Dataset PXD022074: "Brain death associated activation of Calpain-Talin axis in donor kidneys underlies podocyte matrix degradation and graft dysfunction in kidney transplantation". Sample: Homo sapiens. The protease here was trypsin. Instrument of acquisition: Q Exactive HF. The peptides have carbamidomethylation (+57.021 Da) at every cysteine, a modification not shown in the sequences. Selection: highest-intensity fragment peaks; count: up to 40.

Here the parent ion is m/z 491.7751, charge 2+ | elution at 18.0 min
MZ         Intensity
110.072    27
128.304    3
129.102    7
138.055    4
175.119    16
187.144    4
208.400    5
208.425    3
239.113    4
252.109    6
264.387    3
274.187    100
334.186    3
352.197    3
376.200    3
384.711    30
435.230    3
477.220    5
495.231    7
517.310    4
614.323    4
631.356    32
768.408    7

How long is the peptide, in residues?
Its length is 8 residues.

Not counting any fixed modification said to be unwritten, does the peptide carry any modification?
None to report.

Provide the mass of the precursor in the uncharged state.
Result 981.536 Da; calc: (m/z − 1.00728) × 2.

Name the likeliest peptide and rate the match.
LTHNKDVR, secure, 99%

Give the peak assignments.
- imm. H, 110.072
- y1, 175.119
- a2, 187.144
- TH internal, 239.113
- HN internal, 252.109
- y2, 274.187
- b3-H2O, 334.186
- b3, 352.197
- y6-NH3^2+, 376.200
- y6^2+, 384.711
- y7^2+, 435.230
- HNKD internal, 495.231
- y4, 517.310
- y5-NH3, 614.323
- y5, 631.356
- y6, 768.408

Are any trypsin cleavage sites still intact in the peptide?
Yes: after K5 (1 in all).

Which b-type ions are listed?
b3.